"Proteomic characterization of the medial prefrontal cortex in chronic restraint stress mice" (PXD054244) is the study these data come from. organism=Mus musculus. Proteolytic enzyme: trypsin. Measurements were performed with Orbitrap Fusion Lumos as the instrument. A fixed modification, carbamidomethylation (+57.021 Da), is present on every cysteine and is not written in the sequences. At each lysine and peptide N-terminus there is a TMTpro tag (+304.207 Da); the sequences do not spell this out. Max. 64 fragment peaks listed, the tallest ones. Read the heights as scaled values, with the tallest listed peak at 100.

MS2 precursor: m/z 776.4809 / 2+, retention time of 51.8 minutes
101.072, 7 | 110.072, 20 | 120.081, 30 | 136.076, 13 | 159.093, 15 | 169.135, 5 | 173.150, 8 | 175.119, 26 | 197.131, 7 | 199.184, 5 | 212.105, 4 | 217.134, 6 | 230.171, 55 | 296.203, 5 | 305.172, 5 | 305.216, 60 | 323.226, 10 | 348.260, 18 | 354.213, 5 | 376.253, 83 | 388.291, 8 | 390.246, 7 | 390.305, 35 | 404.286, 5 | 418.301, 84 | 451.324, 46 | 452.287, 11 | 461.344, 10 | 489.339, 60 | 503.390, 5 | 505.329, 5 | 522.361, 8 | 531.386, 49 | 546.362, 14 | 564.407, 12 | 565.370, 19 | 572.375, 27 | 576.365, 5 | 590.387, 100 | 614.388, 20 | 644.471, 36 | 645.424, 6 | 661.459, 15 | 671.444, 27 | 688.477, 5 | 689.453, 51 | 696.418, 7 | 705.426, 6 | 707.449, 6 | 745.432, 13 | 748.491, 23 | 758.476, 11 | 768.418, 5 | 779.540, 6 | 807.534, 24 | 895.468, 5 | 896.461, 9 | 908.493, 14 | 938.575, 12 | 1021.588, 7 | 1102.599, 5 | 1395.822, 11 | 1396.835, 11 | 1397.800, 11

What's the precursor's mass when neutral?
The expression (m/z − 1.00728) × 2 evaluates to 1550.947 Da.

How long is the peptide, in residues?
Its length is 7 residues.

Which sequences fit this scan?
#1 LIIYMYK (confidence 0.99)

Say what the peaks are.
  418.301 b1
  305.216 tag ion
  531.386 b2
  451.324 y1
  644.471 b3
  390.305 a1
  807.534 b4
  614.388 y2
  908.493 y4
  136.076 imm(Y)
  745.432 y3
  938.575 b5
  779.540 a4
  503.390 a2

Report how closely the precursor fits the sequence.
+5.2 ppm, based on a calculated m/z of 776.4769.

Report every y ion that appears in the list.
y1, y2, y3 and y4.

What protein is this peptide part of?
Interleukin-18 (Il18, P70380), residues 81 to 87.

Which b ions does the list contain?
b1, b2, b3, b4 and b5.